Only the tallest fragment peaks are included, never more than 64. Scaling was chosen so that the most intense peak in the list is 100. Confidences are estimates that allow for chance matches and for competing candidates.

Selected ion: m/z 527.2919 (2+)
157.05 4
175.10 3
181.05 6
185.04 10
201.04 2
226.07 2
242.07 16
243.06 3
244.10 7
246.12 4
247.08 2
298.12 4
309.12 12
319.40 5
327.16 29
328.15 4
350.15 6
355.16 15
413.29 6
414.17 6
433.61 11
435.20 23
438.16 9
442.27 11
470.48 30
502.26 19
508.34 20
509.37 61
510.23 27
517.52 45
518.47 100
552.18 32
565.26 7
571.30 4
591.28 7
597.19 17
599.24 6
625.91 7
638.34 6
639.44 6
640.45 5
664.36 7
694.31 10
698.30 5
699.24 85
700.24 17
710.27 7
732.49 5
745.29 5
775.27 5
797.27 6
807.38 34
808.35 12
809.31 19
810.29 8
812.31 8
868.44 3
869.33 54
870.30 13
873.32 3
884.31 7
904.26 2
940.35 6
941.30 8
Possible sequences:
1) LAGLFNEQR[Label:13C(6)]	0.99
PTMs: a heavy SILAC label on R9; Precursor error: -1.7 ppm; Explained intensity: 51%; Bond coverage: 8 of 8; Protein: Hypoxia up-regulated protein 1 (HYOU1, Q9Y4L1); Precursor neutral mass: 1052.569 Da; Order not shown by the fragments: none
Fragment ions: a2 at 157.05; y1 at 181.05; b2 at 185.04; b3 at 242.07; y2 at 309.12; a4 at 327.16; y5(2+) at 350.15; b4 at 355.16; y7(2+) at 435.20; y3 at 438.16; b5 at 502.26; parent-H2O(2+) at 518.47; y4 at 552.18; b6-NH3 at 599.24; y5 at 699.24; y5 13C at 700.24; b7 at 745.29; y6 at 812.31; y7 at 869.33; y7 13C at 870.30; b8 at 873.32; y8 at 940.35

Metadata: Biological source: Homo sapiens. Sample details: strain: 293T; material: cell lysate; extract: streptavidin affinity purification. Peptides were produced with trypsin as the protease. The spectra were recorded on LTQ Orbitrap Velos. Low-resolution MS/MS; allow 0.5 m/z on fragment masses.